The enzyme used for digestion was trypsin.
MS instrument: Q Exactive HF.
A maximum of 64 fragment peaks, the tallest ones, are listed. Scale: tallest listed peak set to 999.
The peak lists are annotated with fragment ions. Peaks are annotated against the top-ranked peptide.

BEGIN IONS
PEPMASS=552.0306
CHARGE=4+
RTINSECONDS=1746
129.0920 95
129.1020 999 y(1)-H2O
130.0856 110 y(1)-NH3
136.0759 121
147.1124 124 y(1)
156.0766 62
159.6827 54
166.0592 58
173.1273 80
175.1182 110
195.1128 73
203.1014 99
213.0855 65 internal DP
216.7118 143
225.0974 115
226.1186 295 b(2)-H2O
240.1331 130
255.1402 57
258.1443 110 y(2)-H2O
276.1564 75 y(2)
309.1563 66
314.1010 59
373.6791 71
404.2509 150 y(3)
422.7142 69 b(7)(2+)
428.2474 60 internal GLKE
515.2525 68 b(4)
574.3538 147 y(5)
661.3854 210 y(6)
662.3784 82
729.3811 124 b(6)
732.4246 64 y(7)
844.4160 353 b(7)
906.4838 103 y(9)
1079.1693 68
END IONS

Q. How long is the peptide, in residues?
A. Its length is 20 residues.

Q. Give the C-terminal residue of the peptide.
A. K, that is, lysine.

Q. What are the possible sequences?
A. DKRDITDPQTESSASGLKEK (near certain)

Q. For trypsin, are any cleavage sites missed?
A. Missed after K2, R3 and K18; count 3.